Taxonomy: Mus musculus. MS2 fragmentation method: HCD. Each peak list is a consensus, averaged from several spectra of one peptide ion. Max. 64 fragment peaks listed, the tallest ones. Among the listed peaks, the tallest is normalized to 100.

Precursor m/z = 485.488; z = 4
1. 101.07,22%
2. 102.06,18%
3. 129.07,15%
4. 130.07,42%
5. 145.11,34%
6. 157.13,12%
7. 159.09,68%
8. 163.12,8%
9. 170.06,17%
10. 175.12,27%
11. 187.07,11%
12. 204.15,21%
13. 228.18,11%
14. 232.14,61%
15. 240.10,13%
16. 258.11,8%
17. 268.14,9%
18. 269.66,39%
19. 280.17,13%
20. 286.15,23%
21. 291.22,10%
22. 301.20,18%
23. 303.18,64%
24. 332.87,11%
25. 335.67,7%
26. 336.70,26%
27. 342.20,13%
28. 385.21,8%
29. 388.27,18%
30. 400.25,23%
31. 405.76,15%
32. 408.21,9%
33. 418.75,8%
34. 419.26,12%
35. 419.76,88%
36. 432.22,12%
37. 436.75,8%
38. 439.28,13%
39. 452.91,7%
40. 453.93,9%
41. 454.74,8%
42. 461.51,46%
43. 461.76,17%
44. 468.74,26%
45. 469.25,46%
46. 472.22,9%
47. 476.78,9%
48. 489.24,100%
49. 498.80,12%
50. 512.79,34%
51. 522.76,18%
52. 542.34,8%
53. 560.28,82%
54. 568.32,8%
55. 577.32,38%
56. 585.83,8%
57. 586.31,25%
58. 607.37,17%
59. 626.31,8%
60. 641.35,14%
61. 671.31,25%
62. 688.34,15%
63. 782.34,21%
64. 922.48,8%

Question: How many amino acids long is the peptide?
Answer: Its length is 14 residues.

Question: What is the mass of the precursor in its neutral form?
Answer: 1937.923 Da. Working: subtract the proton mass 1.00728 from the m/z, then multiply by 4.

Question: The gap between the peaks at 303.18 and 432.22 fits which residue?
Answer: They sit 129.04 apart, and that matches glutamate (E) (residue mass 129.04).

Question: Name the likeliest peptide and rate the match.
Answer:
1. [iTRAQ4plex]-SPAS[Phospho]PK[iTRAQ4plex]WEQAGEQR [98%]

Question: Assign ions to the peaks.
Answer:
imm(Q): 101.07
imm(E): 102.06
internal-AG: 129.07
tag ion: 145.11
imm(W): 159.09
y(1): 175.12
internal-GE: 187.07
a(1): 204.15
b(1): 232.14
internal-EQ-H2O: 240.10
internal-EQ: 258.11
y(2)-NH3: 286.15
a(2): 301.20
y(2): 303.18
y(6)-H2O++: 335.67
b(6)-H3PO4++: 419.76
y(3): 432.22
b(6)++: 468.74
b(4)-H3PO4: 469.25
y(4)-NH3: 472.22
y(4): 489.24
b(7)-H3PO4++: 512.79
y(5): 560.28
b(8)-H3PO4++: 577.32
b(8)++: 626.31
b(9)-H3PO4++: 641.35
y(6)-NH3: 671.31
y(6): 688.34

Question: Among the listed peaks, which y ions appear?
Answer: y1, y2, y3, y4, y5 and y6.

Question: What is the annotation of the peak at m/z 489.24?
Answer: The ion observed at m/z 489.24 is y(4). It represents the last 4 residues (GEQR), charge 1+.

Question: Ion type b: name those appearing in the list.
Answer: b1, b6 and b8.

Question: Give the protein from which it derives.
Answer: Nestin (Nes, Q6P5H2), residues 1562 to 1575.